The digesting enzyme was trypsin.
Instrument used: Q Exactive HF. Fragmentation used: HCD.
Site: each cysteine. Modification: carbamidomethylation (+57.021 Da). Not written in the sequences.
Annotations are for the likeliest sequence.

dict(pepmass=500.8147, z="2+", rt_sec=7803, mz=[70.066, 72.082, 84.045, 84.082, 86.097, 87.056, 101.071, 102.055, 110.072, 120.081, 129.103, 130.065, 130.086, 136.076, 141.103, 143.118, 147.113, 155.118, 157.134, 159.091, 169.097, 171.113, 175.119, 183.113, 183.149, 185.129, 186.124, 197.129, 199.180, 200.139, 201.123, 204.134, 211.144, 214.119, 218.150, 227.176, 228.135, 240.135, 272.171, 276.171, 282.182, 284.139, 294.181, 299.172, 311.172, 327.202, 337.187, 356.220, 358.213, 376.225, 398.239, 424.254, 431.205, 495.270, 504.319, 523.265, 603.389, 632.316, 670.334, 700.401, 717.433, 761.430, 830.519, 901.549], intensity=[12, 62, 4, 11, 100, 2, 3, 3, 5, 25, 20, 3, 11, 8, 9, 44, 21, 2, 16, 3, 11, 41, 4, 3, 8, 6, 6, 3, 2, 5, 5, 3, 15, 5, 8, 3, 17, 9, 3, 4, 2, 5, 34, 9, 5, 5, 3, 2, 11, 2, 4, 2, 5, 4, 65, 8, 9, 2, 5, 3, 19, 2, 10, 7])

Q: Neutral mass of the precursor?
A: That works out to 999.615 Da: (m/z − 1.00728) × 2.

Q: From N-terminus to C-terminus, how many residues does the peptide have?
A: The peptide is 9 residues long.

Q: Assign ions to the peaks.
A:
* 147.113 = y1
* 294.181 = y2
* 504.319 = y4
* 603.389 = y5
* 717.433 = y6
* 830.519 = y7
* 901.549 = y8
* 171.113 = b2
* 398.239 = b4
* 129.103 = y1-H2O
* 130.086 = y1-NH3
* 276.171 = y2-H2O
* 700.401 = y6-NH3
* 143.118 = a2
* 157.134 = AI-CO internal
* 183.149 = PI-CO internal
* 185.129 = AI internal
* 186.124 = NV-CO internal
* 197.129 = VP internal
* 200.139 = IN-CO internal
* 211.144 = PI internal
* 214.119 = NV internal
* 228.135 = IN internal
* 299.172 = AIN internal
* 311.172 = NVP internal
* 327.202 = INV internal
* 358.213 = PIF internal
* 424.254 = INVP internal
* 70.066 = imm(P)
* 72.082 = imm(V)
* 84.082 = imm(K-NH3)
* 86.097 = imm(L/I)
* 87.056 = imm(N)
* 120.081 = imm(F)

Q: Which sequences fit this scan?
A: VAINVPIFK
Est. probability: 0.99